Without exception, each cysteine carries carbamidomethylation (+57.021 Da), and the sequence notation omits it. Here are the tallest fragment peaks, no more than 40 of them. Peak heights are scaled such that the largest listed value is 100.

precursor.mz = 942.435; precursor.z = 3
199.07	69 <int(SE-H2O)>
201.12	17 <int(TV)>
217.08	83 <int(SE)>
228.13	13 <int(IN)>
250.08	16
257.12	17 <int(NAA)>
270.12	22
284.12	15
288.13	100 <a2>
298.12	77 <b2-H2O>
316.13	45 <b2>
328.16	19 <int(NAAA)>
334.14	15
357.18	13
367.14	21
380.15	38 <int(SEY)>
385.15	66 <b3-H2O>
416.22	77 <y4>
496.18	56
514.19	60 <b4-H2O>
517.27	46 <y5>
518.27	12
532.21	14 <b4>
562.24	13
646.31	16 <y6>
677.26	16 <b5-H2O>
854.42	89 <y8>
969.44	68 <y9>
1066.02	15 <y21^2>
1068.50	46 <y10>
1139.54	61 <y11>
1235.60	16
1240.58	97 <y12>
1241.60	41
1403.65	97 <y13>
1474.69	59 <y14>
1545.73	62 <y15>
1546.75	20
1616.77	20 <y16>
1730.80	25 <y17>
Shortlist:
* EWSEYSTVINAAAYTAVDHAETPSGR, probability 0.99
Modifications: none | Elemental formula: C123H181N33O44 | Monoisotopic mass: 2824.2940 Da | Intensity explained: 84% | Bonds covered: 16 of 25 | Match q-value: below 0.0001 | Order not shown by the fragments: E1-W2, S3-E4, S6-I9, H19-A20, P23-R26

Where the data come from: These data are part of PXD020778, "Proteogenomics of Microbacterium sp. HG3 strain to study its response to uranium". The sample was taken from Microbacterium sp. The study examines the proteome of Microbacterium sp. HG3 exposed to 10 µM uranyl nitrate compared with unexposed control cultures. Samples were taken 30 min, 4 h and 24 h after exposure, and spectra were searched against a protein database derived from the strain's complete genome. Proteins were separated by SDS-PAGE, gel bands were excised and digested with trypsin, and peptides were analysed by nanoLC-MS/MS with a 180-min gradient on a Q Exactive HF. The proteins were cleaved with trypsin. MS/MS acquired on Q Exactive HF.